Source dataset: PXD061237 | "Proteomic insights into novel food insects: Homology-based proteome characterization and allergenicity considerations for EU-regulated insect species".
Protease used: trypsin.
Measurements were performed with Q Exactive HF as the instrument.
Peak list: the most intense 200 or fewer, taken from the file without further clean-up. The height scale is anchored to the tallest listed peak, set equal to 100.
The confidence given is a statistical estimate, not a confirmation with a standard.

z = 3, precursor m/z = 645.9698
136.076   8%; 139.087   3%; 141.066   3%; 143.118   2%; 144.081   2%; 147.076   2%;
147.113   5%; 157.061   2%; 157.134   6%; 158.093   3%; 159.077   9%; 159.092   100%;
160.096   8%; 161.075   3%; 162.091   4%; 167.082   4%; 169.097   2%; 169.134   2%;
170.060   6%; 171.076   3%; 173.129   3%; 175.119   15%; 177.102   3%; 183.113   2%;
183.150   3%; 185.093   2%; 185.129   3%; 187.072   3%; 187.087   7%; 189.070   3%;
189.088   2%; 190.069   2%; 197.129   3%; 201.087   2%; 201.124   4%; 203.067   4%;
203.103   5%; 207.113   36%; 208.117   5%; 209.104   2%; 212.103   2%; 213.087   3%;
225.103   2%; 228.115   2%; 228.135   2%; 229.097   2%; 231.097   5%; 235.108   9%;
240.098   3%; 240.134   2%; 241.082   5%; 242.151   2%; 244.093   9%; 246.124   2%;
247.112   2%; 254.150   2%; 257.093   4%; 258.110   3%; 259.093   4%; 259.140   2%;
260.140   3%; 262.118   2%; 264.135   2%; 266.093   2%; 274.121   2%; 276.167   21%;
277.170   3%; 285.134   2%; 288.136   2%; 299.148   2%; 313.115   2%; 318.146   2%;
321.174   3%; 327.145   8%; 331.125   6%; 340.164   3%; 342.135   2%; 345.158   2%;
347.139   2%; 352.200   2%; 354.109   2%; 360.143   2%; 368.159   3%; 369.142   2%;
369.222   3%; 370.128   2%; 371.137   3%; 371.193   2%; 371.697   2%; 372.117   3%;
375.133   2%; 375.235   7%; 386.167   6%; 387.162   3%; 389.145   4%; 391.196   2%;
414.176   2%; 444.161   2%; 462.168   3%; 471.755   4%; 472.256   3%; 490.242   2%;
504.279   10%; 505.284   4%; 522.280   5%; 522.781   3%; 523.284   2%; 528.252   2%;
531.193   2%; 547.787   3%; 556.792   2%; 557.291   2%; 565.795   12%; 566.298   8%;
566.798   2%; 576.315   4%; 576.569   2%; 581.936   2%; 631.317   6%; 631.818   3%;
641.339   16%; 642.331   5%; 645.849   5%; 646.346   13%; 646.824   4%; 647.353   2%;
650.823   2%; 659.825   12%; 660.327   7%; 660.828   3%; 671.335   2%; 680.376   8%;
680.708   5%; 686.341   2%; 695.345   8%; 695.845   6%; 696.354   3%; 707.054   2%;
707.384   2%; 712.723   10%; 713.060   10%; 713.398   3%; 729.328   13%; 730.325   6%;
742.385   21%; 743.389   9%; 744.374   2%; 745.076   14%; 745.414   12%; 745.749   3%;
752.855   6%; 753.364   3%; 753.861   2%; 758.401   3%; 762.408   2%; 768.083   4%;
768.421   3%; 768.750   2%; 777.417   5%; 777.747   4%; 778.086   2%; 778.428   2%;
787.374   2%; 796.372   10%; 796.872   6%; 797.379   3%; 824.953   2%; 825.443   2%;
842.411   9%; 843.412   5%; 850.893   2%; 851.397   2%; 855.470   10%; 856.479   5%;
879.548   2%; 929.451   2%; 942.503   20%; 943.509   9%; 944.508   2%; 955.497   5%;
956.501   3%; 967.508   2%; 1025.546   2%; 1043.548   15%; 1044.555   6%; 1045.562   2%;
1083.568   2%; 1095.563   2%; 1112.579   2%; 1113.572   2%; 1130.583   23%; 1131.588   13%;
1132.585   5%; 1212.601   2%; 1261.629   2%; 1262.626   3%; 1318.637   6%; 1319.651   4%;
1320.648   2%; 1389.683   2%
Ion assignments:
* 175.119 = y1
* 276.167 = y2
* 504.279 = y4
* 641.339 = y5
* 321.174 = y5++
* 942.503 = y8
* 471.755 = y8++
* 1043.548 = y9
* 522.280 = y9++
* 1261.629 = y11
* 631.317 = y11++
* 1318.637 = y12
* 659.825 = y12++
* 1389.683 = y13
* 695.345 = y13++
* 752.855 = y14++
* 796.372 = y15++
* 159.077 = b2
* 345.158 = b3
* 158.093 = y1-NH3
* 259.140 = y2-NH3
* 1025.546 = y9-H2O
* 650.823 = y12-H2O++
* 686.341 = y13-H2O++
* 787.374 = y15-H2O++
* 141.066 = b2-H2O
* 327.145 = b3-H2O
* 414.176 = b4-H2O
* 171.076 = int TS-H2O
* 187.072 = int DA
* 189.088 = int TS
* 203.067 = int SD
* 244.093 = int DAG
* 246.124 = int WS-CO
* 260.140 = int TW-CO
* 274.121 = int WS
* 288.136 = int TW
* 331.125 = int SDAG
* 347.139 = int AGM(+15.99)A
* 371.137 = int WSD-H2O
* 389.145 = int WSD
* 159.092 = imm(W)
* 160.096 = imm(W) iso1
* 277.170 = y2 iso1
* 472.256 = y8++ iso1
* 505.284 = y4 iso1
* 522.781 = y9++ iso1
* 523.284 = y9++ iso2
* 631.818 = y11++ iso1
* 660.327 = y12++ iso1
* 660.828 = y12++ iso2
* 695.845 = y13++ iso1
* 796.872 = y15++ iso1
* 797.379 = y15++ iso2
* 943.509 = y8 iso1
* 944.508 = y8 iso2
* 1044.555 = y9 iso1
* 1045.562 = y9 iso2
* 1262.626 = y11 iso1
* 1319.651 = y12 iso1
* 1320.648 = y12 iso2
Best candidate: GTWSDAGM(+15.99)ATLTSHDITR 98%
Modified residues: oxidation on M8
Elemental formula: C80H126N24O30S
Error: +4.3 ppm
Bonds covered: 12 of 17